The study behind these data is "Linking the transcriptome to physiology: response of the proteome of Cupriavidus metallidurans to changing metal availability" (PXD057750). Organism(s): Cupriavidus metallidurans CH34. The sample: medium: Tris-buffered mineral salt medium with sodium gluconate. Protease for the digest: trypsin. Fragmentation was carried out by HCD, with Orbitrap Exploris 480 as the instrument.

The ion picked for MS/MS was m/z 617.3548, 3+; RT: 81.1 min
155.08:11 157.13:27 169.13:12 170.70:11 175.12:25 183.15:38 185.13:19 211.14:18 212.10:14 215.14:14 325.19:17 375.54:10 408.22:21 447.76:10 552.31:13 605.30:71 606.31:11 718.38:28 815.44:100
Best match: LPNLQVKEIPITSQNR (confidence 90%)
Chemical formula: C81H140N24O25 | Calculated monoisotopic mass: 1849.0421 Da | Mass error: +0.2 ppm | Cleavages seen: 6 of 15 | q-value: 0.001 | From protein: Glutamate and aspartate transporter subunit periplasmic-binding component of ABC superfamily (gltI, Q1LRE1) | Protein's organism: Cupriavidus metallidurans | Precursor neutral mass: 1849.043 Da | Order not fixed by the main ion series: L1-P2, L4-I9, T12-N15
Fragment ions:
175.12: y1 +R
605.30: y5
718.38: y6 +I
815.44: y7 +P
408.22: y7 2+
211.14: b2 +LP
325.19: b3 +N
183.15: a2
212.10: int. PN
215.14: int. IT
552.31: int. PNLQV